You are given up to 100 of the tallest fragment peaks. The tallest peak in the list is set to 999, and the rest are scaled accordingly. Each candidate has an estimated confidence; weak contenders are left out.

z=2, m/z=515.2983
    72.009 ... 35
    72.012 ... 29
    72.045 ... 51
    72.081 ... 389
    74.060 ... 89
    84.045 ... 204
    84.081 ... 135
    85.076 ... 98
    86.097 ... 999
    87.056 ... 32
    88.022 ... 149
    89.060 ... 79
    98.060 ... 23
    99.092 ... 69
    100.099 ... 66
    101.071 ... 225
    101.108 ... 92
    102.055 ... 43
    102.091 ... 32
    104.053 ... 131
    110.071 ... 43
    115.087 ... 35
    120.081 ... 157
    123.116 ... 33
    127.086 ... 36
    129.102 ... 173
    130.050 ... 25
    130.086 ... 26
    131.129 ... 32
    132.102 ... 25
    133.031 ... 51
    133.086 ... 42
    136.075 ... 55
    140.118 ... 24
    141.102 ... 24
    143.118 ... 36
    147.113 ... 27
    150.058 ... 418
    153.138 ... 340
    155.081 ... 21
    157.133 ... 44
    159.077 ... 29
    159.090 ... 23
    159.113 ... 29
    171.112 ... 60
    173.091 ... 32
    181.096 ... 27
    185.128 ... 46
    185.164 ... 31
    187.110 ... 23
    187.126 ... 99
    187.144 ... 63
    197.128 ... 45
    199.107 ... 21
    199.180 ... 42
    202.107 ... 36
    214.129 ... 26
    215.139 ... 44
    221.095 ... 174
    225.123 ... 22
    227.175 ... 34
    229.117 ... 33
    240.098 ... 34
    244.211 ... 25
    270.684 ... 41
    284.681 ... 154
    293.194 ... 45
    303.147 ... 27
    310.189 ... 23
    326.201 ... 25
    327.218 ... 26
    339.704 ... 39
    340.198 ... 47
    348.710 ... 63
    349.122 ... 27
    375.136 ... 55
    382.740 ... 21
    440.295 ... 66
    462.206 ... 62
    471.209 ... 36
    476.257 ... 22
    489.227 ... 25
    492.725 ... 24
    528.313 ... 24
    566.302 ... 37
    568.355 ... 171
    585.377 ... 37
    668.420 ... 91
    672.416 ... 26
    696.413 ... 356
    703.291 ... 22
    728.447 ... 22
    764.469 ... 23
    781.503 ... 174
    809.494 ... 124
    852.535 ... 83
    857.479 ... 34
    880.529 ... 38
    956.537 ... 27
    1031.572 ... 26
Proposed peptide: GRLLQQLAM (confidence 0.99)
Formula: C44H80N14O12S
Calculated monoisotopic mass: 1028.5801 Da
Share of listed intensity explained: 46%
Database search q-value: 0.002
From protein: GTPase-activating protein and VPS9 domain-containing protein 1 (GAPVD1, Q14C86)
Residues: 345-353
Protein's organism: Homo sapiens
Measured neutral mass: 1028.582 Da
Residues the ladder does not order: G1-R2
Ions assigned:
mz,ion
86.097,immonium L/I
150.058,y1
696.413,b6
101.071,immonium Q
84.045,immonium Q-NH3
221.095,y2
781.503,a7
568.355,b5
284.681,b5(2+)
104.053,immonium M
809.494,b7
668.420,a6
852.535,a8
440.295,b4
348.710,b6(2+)
340.198,b6-NH3(2+)
339.704,b6-H2O(2+)
880.529,b8
214.129,b2
310.189,b3-NH3

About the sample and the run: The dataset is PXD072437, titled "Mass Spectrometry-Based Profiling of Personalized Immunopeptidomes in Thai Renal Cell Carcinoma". The sample material stems from Homo sapiens. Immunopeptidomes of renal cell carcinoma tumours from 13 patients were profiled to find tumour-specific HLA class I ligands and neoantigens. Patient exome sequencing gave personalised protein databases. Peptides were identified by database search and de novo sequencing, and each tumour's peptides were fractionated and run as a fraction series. Experimental condition: material: kidney tumour tissue; clinical group: renal cell carcinoma; extract: HLA class I immunopeptides (W6/32 immunoprecipitation); fraction: 5. Proteolytic digestion was not part of the sample preparation. Instrument: Q Exactive HF.